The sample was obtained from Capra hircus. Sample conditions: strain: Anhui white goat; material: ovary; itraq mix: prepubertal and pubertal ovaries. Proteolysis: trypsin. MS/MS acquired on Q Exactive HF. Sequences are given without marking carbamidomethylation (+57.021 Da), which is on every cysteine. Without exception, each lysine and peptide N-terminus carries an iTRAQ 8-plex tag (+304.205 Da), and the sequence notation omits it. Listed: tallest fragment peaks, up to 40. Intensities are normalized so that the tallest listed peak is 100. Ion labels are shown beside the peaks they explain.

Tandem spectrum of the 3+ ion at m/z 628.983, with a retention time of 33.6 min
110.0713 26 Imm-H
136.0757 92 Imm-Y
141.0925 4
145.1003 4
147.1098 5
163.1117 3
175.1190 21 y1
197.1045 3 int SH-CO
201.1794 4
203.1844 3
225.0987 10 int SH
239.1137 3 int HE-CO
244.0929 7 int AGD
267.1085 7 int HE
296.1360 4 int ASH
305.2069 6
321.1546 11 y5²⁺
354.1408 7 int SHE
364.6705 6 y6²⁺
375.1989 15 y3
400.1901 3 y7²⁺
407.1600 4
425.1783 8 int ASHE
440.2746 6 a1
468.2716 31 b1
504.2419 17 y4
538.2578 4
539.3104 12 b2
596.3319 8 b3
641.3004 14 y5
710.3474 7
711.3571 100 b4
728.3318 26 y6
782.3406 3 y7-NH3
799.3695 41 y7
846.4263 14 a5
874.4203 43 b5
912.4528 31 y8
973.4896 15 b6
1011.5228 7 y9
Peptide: YAGDYVLASHEAER
Chance of being right: 0.99
Molecular formula: C76[13C]7H125N22[15N]O27 | Calculated mass: 1883.9320 Da | Matched intensity: 93% | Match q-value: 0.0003 | Measured neutral mass: 1883.927 Da